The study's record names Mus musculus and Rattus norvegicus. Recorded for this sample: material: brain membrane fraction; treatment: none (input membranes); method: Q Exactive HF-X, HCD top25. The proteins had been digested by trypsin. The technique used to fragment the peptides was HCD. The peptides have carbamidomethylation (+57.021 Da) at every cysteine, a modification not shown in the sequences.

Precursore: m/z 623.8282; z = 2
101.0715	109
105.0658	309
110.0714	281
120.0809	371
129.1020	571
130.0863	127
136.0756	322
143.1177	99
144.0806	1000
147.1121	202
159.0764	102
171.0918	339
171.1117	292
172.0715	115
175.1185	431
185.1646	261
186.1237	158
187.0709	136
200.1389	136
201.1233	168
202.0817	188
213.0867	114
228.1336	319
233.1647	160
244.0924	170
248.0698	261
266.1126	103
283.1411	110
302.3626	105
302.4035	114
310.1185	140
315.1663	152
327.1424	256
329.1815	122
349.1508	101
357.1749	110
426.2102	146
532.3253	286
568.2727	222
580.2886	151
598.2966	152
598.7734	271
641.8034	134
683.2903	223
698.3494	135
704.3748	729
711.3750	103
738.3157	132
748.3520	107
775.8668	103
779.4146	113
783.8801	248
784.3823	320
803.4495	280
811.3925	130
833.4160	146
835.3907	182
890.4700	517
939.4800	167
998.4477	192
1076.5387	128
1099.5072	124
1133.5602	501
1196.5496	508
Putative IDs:
  IGGESVGDLMIR	high, 99%
Calculated monoisotopic mass: 1245.6387 Da | Precursor error: +2.5 ppm | Explained intensity: 28% | Order taken from the database: G7-D8, L9-I11
Identified fragments:
143.1177: a2
171.1117: b2
175.1185: y1
200.1389: a3
228.1336: b3
244.0924: internal GGE
329.1815: a4
357.1749: b4
532.3253: y4
704.3748: y6
803.4495: y7
890.4700: y8
1076.5387: y10
1133.5602: y11
Probable co-eluting peptide: SCLSNLPTYSGHFTMR, charge 3, m/z 624.29; its peaks: b2 248.0698, y6 748.3520, y7 835.3907, y8 998.4477, y9 1099.5072, y10 1196.5496